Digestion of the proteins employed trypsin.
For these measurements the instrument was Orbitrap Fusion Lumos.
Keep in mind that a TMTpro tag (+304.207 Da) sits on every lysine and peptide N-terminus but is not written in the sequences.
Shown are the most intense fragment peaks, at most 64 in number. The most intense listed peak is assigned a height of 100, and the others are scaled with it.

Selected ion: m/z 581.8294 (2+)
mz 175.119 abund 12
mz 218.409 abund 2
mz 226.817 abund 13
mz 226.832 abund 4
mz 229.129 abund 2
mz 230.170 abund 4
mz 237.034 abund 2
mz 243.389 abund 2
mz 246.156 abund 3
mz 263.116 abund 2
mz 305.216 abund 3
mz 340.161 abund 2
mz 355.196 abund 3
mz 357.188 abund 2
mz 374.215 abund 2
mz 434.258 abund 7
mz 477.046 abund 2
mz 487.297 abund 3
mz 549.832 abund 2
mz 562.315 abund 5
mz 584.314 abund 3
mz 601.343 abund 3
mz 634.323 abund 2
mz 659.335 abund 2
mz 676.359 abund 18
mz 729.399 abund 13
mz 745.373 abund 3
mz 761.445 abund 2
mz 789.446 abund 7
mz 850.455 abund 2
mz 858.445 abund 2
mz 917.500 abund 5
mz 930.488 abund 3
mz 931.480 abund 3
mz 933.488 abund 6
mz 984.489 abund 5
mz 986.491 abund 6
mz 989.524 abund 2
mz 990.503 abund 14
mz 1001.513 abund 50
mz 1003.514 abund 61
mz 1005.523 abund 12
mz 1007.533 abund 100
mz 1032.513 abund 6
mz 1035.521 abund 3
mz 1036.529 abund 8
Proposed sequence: EQNLQAR - 0.99
Share of listed intensity explained: 22%
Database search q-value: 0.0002
Ions assigned:
mz 175.119 abund 12 [y1+]
mz 218.409 abund 2 [?]
mz 226.817 abund 13 [?]
mz 226.832 abund 4 [?]
mz 229.129 abund 2 [y2-NH3+]
mz 230.170 abund 4 [?]
mz 237.034 abund 2 [?]
mz 243.389 abund 2 [?]
mz 246.156 abund 3 [y2+]
mz 263.116 abund 2 [?]
mz 305.216 abund 3 [cleaved tag]
mz 340.161 abund 2 [?]
mz 355.196 abund 3 [?]
mz 357.188 abund 2 [y3-NH3+]
mz 374.215 abund 2 [y3+]
mz 434.258 abund 7 [b1+]
mz 477.046 abund 2 [?]
mz 487.297 abund 3 [y4+]
mz 549.832 abund 2 [?]
mz 562.315 abund 5 [b2+]
mz 584.314 abund 3 [y5-NH3+]
mz 601.343 abund 3 [y5+]
mz 634.323 abund 2 [?]
mz 659.335 abund 2 [b3-NH3+]
mz 676.359 abund 18 [b3+]
mz 729.399 abund 13 [y6+]
mz 745.373 abund 3 [?]
mz 761.445 abund 2 [a4+]
mz 789.446 abund 7 [b4+]
mz 850.455 abund 2 [?]
mz 858.445 abund 2 [?]
mz 917.500 abund 5 [b5+]
mz 930.488 abund 3 [?]
mz 931.480 abund 3 [?]
mz 933.488 abund 6 [?]
mz 984.489 abund 5 [?]
mz 986.491 abund 6 [?]
mz 989.524 abund 2 [?]
mz 990.503 abund 14 [?]
mz 1001.513 abund 50 [?]
mz 1003.514 abund 61 [?]
mz 1005.523 abund 12 [?]
mz 1007.533 abund 100 [?]
mz 1032.513 abund 6 [?]
mz 1035.521 abund 3 [?]
mz 1036.529 abund 8 [?]